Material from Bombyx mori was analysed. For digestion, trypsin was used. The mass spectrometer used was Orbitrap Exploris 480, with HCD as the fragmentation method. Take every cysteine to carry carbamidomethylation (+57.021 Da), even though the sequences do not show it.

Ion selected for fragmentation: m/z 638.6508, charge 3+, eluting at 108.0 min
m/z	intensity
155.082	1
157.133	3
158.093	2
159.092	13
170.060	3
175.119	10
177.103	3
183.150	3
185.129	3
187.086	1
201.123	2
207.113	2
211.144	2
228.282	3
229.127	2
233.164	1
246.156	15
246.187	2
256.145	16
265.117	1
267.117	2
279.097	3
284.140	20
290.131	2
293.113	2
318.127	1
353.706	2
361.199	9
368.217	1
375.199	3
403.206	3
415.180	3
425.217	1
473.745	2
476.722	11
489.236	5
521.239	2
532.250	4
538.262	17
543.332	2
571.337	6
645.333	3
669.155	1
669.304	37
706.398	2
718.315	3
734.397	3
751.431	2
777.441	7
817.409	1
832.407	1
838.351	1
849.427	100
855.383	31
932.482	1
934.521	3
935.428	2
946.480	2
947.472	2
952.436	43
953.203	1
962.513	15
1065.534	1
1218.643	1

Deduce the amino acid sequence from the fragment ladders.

Precursor: m/z 638.6508; charge: 3+; neutral mass: 1912.931 Da.

y ions, from the C-terminus, starting at water plus a proton (19.018):
y1 175.119: +156.101 = R
y2 246.156: +71.037 = A
y3 375.199: +129.043 = E
y4 538.262: +163.063 = Y
y5 669.304: +131.042 = M
y6 855.383: +186.079 = W
y7 952.436: +97.053 = P
Spacing between the final y ion and MH+: 961.50 = an unread stretch

In the b series, reading runs from the N-terminus and begins at a proton (1.007):
b(n) 361.199: +360.192 = an unread stretch
b(n) 571.337: +210.138 = a gap, perhaps L/I + P
b(n) 734.397: +163.060 = Y
b(n) 849.427: +115.030 = D
b(n) 962.513: +113.086 = L/I

These singly charged ions give only part of the sequence: [360.192 Da][210.138 Da]YDLPWMYEAR. Mass does not tell L from I, so L stands for either.

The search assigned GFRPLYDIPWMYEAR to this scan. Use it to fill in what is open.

GFR accounts for the 360.192 gap (calc. 360.191).
PL accounts for the 210.138 gap (calc. 210.137).
Whole peptide: calculated 1912.929 Da, measured 1912.931.

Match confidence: secure, 99%
Explained peaks:
158.09 → y1-NH3
159.09 → W immonium
175.12 → y1
177.10 → a2
183.15 → int(PL-CO)
187.09 → b2-H2O
211.14 → int(PL)
229.13 → y2-NH3
246.16 → y2
256.15 → int(PW-CO)
265.12 → int(YE-CO)
279.10 → int(YD)
284.14 → int(PW)
290.13 → int(WM-CO)
293.11 → int(YE)
318.13 → int(WM)
361.20 → b3
375.20 → y3
415.18 → int(PWM)
425.22 → b7++
476.72 → y7++
489.24 → int(PLYD)
521.24 → y4-NH3
538.26 → y4
571.34 → b5
669.30 → y5
734.40 → b6
832.41 → b7-NH3
838.35 → y6-NH3
849.43 → b7
855.38 → y6
934.52 → a8
952.44 → y7
962.51 → b8